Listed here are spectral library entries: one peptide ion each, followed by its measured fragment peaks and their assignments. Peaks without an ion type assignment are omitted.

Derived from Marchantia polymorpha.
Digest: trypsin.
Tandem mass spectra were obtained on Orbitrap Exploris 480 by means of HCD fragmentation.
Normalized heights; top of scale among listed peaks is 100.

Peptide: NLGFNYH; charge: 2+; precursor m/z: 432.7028
	120.08   22 <imm. F>
	136.08   10 <imm. Y>
	156.08   95 <y1+>
	177.10   10 <internal GF-CO>
	200.14   100 <a2+>
	205.10   10 <internal GF>
	211.11   8 <b2-NH3+>
	228.13   16 <b2+>
	262.12   4 <internal FN>
	301.13   9 <y2-H2O+>
	319.14   44 <y2+>
	416.16   4 <y3-NH3+>
	482.20   3 <internal GFNY>
	580.25   7 <y4+>
	620.24   5 <y5-NH3+>
	637.27   26 <y5+>
Conf.: 95%

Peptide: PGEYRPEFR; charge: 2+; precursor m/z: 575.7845
	120.08   19 <imm. F>
	155.08   29 <b2+>
	175.12   56 <y1+>
	284.12   22 <b3+>
	322.19   100 <y2+>
	434.23   64 <y6++>
	546.27   13 <internal EYRP>
	548.28   47 <y4+>
	567.27   50 <precursor-NH3++>
	586.26   13 <b5-NH3+>
	603.29   13 <b5+>
	801.39   22 <a7+>
	829.38   60 <b7+>
	850.42   16 <y6-NH3+>
	976.45   13 <b8+>
	1036.48   50 <y8-NH3+>
Conf.: 98%

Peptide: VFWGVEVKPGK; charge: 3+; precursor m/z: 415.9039
	120.08   100 <imm. F>
	129.10   51 <y1-H2O+>
	130.09   6 <y1-NH3+>
	147.11   14 <y1+>
	157.10   10 <internal GV>
	159.09   52 <imm. W>
	201.12   3 <internal VE-CO>
	204.13   5 <y2+>
	219.15   42 <a2+>
	228.17   7 <internal VK>
	229.12   6 <internal VE>
	244.11   15 <internal WG>
	247.14   4 <b2+>
	283.18   3 <y3-H2O+>
	286.14   18 <internal GVE>
	301.19   37 <y3+>
	306.16   12 <internal FW-CO>
	334.16   4 <internal FW>
	357.21   4 <internal EVK>
	385.21   9 <internal GVEV>
	429.28   12 <y4+>
	491.77   10 <y9-NH3++>
	528.35   8 <y5+>
	639.38   5 <y6-H2O+>
	657.39   14 <y6+>
	756.46   5 <y7+>
	813.48   26 <y8+>
Conf.: 99%

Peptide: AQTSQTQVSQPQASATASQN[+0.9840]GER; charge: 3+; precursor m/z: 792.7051
	175.12   16 <y1+>
	183.08   23 <b2-NH3+>
	198.12   14 <internal QP-CO>
	200.10   47 <b2+>
	216.10   20 <internal SQ>
	226.12   100 <internal QP>
	230.11   23 <internal QT>
	297.16   46 <internal PQA>
	301.15   22 <b3+>
	337.15   13 <y6-H2O++>
	361.18   86 <y3+>
	370.17   14 <b4-H2O+>
	384.19   12 <internal PQAS>
	476.21   36 <y4+>
	498.23   13 <b5-H2O+>
	599.28   14 <b6-H2O+>
	604.27   16 <y5+>
	617.29   14 <b6+>
	650.30   13 <y13-H2O++>
	650.80   27 <y13-NH3++>
	659.30   62 <y13++>
	691.30   62 <y6+>
	727.34   16 <b7-H2O+>
	745.35   23 <b7+>
	762.34   63 <y7+>
	826.40   14 <b8-H2O+>
	827.39   13 <b8-NH3+>
	844.42   20 <b8+>
	863.38   86 <y8+>
	934.42   57 <y9+>
	1021.45   96 <y10+>
	1041.49   17 <b10-H2O+>
	1059.51   17 <b10+>
	1092.49   82 <y11+>
	1220.55   15 <y12+>
	1299.59   14 <y13-H2O+>
	1317.60   80 <y13+>
Conf.: 99%

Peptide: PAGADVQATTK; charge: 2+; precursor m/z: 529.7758
	129.10   57 <y1-H2O+>
	130.09   17 <y1-NH3+>
	141.10   100 <a2+>
	147.11   29 <y1+>
	169.10   63 <b2+>
	226.12   18 <b3+>
	248.16   16 <y2+>
	315.13   13 <internal AGAD>
	343.16   11 <internal DVQ>
	349.21   21 <y3+>
	412.18   14 <b5+>
	414.20   11 <internal ADVQ>
	420.24   20 <y4+>
	511.25   10 <b6+>
	548.30   24 <y5+>
	647.37   18 <y6+>
	762.40   12 <y7+>
	833.44   10 <y8+>
	872.44   8 <y9-H2O+>
	890.46   72 <y9+>
	961.49   93 <y10+>
Conf.: 99%

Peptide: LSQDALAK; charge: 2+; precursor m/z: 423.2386
	129.10   17 <y1-H2O+>
	130.09   11 <y1-NH3+>
	147.11   21 <y1+>
	173.13   40 <a2+>
	201.12   19 <b2+>
	216.10   10 <internal SQ>
	218.15   28 <y2+>
	244.09   8 <internal QD>
	300.16   11 <internal DAL>
	315.13   15 <internal QDA>
	331.12   15 <internal SQD>
	331.23   18 <y3+>
	402.16   23 <internal SQDA>
	402.27   20 <y4+>
	515.25   8 <b5+>
	517.30   26 <y5+>
	627.35   8 <y6-H2O+>
	628.33   22 <b6+>
	645.36   30 <y6+>
	714.38   7 <y7-H2O+>
	732.39   100 <y7+>
Conf.: 99%